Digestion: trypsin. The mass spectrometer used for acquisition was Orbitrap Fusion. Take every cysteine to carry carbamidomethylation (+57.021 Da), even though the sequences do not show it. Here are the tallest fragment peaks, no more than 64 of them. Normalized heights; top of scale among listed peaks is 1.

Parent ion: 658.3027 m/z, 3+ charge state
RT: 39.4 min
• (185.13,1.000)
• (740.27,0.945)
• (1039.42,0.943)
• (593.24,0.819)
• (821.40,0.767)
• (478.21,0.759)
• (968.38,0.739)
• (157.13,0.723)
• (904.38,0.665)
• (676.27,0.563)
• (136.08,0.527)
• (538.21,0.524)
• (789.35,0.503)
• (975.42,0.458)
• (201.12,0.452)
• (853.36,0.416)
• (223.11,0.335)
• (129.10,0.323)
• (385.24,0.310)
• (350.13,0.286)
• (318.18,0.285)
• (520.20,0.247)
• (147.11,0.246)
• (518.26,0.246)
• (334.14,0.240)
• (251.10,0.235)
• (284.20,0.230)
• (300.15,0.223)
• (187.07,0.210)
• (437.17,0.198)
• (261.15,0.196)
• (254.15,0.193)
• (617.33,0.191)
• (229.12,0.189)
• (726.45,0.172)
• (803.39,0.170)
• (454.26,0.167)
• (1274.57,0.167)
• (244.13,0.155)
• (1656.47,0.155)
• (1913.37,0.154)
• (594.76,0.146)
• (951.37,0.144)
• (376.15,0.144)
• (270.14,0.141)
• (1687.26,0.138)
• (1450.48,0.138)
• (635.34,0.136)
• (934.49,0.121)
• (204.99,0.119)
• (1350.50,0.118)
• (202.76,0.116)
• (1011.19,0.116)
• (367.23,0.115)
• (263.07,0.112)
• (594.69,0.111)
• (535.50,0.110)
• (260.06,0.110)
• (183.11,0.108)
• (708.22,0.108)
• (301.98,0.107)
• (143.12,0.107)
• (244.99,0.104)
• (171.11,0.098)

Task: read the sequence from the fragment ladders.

With m/z 658.3027 and charge 3+, the precursor has a neutral mass of 1971.886 Da.

In the y series, reading runs from the C-terminus and begins at water plus a proton (19.018):
y1 147.11: +128.09 = K
y2 261.15: +114.04 = N
y3 318.18: +57.03 = G
y4 478.21: +160.03 = C(+57.02)
y5 593.24: +115.03 = D
y6 740.27: +147.03 = M(+15.99)
y7 853.36: +113.09 = L/I
y8 968.38: +115.02 = D
y9 1039.42: +71.04 = A
Intact peptide (MH+) less the final y ion: 933.47 = a gap that this step does not resolve

Reading from the N-terminal end, the b series starts at a proton (1.007):
b2 185.13: +184.12 = a mass that would fit A + L/I
b3 284.20: +99.07 = V
b4 385.24: +101.04 = T
b6 635.34: +250.10 = a mass that would fit S + Y
b(n) 821.40: +186.06 = a mass that would fit W, or A + D, or E + G
b(n) 934.49: +113.09 = L/I

These singly charged ions give only part of the sequence: (184.12 Da)VT(250.10 Da)(186.06 Da)LADLM(ox)DCGNK. Mass does not tell L from I, so L stands for either.

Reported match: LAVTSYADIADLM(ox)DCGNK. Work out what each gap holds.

Gap 184.12 -> LA (184.121)
Gap 250.10 -> SY (250.095)
Gap 186.06 -> AD (186.064)
Whole peptide: calculated 1971.892 Da, measured 1971.886.

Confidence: confident
Peak assignments: 147.11 y1, 261.15 y2, 318.18 y3, 478.21 y4, 593.24 y5, 740.27 y6, 853.36 y7, 968.38 y8, 1039.42 y9, 185.13 b2, 284.20 b3, 385.24 b4, 635.34 b6, 821.40 b8, 934.49 b9, 129.10 y1-H2O, 244.13 y2-NH3, 676.27 y6-CH4SO, 789.35 y7-CH4SO, 904.38 y8-CH4SO, 975.42 y9-CH4SO, 1274.57 y12-CH4SO, 367.23 b4-H2O, 454.26 b5-H2O, 617.33 b6-H2O, 803.39 b8-H2O, 157.13 a2, 143.12 AV-CO internal, 171.11 AV internal, 183.11 VT-H2O internal, 187.07 AD internal, 201.12 VT internal, 223.11 SY-CO internal, 229.12 DI internal, 251.10 SY internal, 263.07 M(ox)D internal, 300.15 ADI internal, 350.13 YAD internal, 376.15 DLM(ox) internal, 437.17 SYAD internal, 136.08 immonium Y